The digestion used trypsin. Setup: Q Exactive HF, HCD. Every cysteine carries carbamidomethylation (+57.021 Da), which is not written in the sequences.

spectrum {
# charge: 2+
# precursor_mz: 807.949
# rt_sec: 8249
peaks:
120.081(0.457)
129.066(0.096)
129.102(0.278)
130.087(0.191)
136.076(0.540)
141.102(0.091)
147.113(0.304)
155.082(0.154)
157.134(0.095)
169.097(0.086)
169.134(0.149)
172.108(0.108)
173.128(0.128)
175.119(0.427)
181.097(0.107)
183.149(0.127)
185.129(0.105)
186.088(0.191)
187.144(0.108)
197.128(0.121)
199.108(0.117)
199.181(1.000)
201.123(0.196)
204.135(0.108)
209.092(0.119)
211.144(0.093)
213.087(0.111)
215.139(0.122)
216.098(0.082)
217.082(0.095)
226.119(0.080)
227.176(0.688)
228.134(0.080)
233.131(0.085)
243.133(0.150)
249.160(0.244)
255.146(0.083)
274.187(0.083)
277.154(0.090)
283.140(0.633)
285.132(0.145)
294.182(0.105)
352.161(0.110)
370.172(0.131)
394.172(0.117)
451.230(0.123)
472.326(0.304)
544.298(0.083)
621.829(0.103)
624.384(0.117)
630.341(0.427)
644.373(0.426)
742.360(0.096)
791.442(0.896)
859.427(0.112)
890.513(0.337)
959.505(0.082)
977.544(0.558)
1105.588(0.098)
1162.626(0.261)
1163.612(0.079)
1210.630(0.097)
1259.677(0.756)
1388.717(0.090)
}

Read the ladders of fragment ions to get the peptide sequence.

The 2+ precursor at m/z 807.949 corresponds to a neutral mass of 1613.883 Da.

y series (read from the C-terminus; start 19.018, water plus a proton):
y1 175.119: +156.101 = R
y2 274.187: +99.068 = V
y4 472.326: +198.139 = tentatively V + V
y6 644.373: +172.047 = a gap, perhaps D + G
y7 791.442: +147.069 = F
y8 890.513: +99.071 = V
y9 977.544: +87.031 = S
y11 1162.626: +185.082 = a gap, perhaps A + N, or G + Q
y12 1259.677: +97.051 = P
y13 1388.717: +129.040 = E
Last y ion to MH+: 226.17 = tentatively L/I + L/I

So far the sequence reads (226.17 Da)EP(185.082 Da)SVF(172.047 Da)(198.139 Da)VR, with masses in place of the unread parts.

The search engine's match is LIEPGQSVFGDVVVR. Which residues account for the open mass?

226.17 Da is LI, whose residues add up to 226.168.
185.082 Da is GQ, whose residues add up to 185.080.
172.047 Da is GD, whose residues add up to 172.048.
198.139 Da is VV, whose residues add up to 198.137.
Whole peptide: calculated 1613.878 Da, measured 1613.883.

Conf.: 99%
Annotation: a2 (199.18), y7 (791.44), y12 (1259.68), b2 (227.18), internal PGQ (283.14), y9 (977.54), immonium F (120.08), y12++ (630.34), y1 (175.12), y6 (644.37), y8 (890.51), y4 (472.33), y11 (1162.63), internal GQ (186.09), internal PG (155.08), internal IE (243.13), internal PGQS (370.17), internal IE-CO (215.14), y12-NH3++ (621.83), y13 (1388.72), y10-H2O++ (544.30), y2 (274.19), internal QS (216.10)